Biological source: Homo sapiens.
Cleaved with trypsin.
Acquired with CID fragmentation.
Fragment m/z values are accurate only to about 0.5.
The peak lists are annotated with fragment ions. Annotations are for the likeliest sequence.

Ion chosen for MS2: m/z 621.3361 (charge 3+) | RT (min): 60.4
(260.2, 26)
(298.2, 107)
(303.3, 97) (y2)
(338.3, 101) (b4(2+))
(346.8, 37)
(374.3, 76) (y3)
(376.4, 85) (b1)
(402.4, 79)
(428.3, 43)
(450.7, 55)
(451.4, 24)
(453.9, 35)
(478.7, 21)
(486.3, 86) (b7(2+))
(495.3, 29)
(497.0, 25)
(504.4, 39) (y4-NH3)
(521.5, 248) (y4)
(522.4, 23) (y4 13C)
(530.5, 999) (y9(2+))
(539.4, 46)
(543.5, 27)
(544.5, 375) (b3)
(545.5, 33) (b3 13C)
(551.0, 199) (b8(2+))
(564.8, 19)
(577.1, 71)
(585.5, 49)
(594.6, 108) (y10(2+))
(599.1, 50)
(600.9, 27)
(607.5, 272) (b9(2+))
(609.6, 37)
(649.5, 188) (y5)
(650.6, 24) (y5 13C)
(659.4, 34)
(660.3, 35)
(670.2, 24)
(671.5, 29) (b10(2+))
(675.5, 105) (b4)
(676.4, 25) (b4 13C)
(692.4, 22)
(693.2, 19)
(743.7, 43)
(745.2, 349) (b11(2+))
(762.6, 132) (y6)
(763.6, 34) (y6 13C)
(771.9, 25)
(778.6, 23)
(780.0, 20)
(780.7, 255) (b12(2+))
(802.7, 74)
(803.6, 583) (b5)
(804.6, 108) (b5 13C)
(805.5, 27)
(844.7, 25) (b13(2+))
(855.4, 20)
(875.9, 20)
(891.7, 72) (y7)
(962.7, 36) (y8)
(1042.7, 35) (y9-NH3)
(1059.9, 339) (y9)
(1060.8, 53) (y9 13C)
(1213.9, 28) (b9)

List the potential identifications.
[TMTpro]-APAMQPAEIQFAQR
Confidence: 99%

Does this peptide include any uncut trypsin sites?
No missed cleavages.

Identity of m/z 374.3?
m/z 374.3 represents y3, namely the last 3 residues (AQR), charge 1+.

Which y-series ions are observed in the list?
y2, y3, y4, y5, y6, y7, y8, y9 and y10.

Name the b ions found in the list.
b1, b3, b4, b5, b7, b8, b9, b10, b11, b12 and b13.